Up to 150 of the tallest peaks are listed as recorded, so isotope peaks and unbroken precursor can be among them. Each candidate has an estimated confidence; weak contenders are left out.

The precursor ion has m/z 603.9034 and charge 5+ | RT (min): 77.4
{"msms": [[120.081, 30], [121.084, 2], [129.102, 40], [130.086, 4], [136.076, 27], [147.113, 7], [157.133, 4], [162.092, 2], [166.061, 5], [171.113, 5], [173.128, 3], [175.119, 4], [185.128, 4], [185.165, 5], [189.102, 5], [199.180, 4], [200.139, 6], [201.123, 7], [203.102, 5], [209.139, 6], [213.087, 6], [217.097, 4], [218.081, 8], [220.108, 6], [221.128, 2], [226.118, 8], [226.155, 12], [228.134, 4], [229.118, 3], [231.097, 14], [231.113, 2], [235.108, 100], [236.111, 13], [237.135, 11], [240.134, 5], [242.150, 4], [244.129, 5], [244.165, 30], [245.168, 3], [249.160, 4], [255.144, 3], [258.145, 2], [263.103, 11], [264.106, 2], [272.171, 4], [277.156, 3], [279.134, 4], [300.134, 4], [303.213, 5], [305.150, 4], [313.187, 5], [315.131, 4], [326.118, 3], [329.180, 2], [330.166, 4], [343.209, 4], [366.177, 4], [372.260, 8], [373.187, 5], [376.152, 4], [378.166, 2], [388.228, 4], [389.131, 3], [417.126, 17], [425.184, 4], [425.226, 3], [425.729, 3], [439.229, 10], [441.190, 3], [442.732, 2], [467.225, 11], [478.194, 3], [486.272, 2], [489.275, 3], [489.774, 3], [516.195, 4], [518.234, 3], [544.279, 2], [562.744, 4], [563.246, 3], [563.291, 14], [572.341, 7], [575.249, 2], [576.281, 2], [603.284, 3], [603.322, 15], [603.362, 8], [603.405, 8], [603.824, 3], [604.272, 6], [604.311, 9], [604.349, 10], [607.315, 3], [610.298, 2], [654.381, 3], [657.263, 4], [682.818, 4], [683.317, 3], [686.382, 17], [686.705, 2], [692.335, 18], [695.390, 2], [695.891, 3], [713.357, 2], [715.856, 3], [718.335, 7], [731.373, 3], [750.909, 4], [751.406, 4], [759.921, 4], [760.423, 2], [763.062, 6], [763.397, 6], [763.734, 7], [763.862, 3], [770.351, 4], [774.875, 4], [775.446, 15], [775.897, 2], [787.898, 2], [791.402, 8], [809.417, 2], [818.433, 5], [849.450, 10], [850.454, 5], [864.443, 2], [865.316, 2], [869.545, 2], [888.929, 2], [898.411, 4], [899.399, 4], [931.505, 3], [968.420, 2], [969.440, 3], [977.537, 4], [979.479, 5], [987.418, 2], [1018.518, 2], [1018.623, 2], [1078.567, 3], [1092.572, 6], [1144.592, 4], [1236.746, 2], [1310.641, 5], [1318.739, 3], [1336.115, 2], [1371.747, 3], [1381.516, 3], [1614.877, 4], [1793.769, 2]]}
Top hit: N[Deamidated]FTEVHPDYGSHIQALLDKYNAEKPK
How sure: leaning
Other possibilities: NFTEVHPDYGSHIQ[Deamidated]ALLDKYNAEKPK, doubtful
Protein's organism: Homo sapiens
Ion assignments under the best match:
147.113,y1+
244.165,y2+
372.260,y3+
572.341,y5+
686.382,y6+
849.450,y7+
425.226,y7++
977.537,y8+
489.275,y8++
1092.572,y9+
1318.739,y11+
695.390,y12++
763.062,y20+++
263.103,b2+
129.102,y1-H2O+
130.086,y1-NH3+
226.155,y2-H2O+
242.150,y4-H2O++
750.909,y13-NH3++
235.108,a2+
313.187,internal IQA
315.131,internal NAE
329.180,internal AEK
330.166,internal TEV
366.177,internal EVH
376.152,internal PDY
378.166,internal FTE
467.225,internal TEVH
478.194,internal YNAE
657.263,internal PDYGSH
120.081,immonium F
136.076,immonium Y
121.084,immonium F M+1
236.111,a2+ M+1
245.168,y2+ M+1
264.106,b2+ M+1
425.729,y7++ M+1
489.774,y8++ M+1
695.891,y12++ M+1
751.406,y13-NH3++ M+1
763.397,y20+++ M+1
763.734,y20+++ M+2
850.454,y7+ M+1

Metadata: The sample was taken from Homo sapiens. Experimental condition: clinical group: histologically normal; time: fetal; material: liver; extract: basic reversed-phase peptide fractionation; method: basic reversed-phase fractionation, LTQ Orbitrap Elite; fraction: 15. Peptides were produced with trypsin as the protease. Ions fragmented via HCD.